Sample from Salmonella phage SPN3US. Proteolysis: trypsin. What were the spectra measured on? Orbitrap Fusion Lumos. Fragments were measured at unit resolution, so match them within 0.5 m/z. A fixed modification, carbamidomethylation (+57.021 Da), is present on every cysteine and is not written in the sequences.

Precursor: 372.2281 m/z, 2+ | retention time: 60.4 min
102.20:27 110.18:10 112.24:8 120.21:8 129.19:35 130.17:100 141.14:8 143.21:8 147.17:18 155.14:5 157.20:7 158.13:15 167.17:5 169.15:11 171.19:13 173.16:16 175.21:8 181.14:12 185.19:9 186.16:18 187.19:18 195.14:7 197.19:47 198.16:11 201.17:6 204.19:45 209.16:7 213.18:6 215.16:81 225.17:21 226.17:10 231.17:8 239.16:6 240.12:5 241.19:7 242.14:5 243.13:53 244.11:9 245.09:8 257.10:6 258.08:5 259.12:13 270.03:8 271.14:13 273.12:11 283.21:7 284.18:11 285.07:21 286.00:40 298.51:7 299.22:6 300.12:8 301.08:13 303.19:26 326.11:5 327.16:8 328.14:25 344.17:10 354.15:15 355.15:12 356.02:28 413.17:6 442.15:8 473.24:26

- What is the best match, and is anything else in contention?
  (+26.02)-MIGLVGK [0.90]

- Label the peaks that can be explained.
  {"147.17": "y1", "204.19": "y2", "303.19": "y3", "473.24": "y5", "158.13": "b1", "271.14": "b2", "328.14": "b3", "129.19": "y1-H2O", "186.16": "y2-H2O", "130.17": "a1", "243.13": "a2", "300.12": "a3"}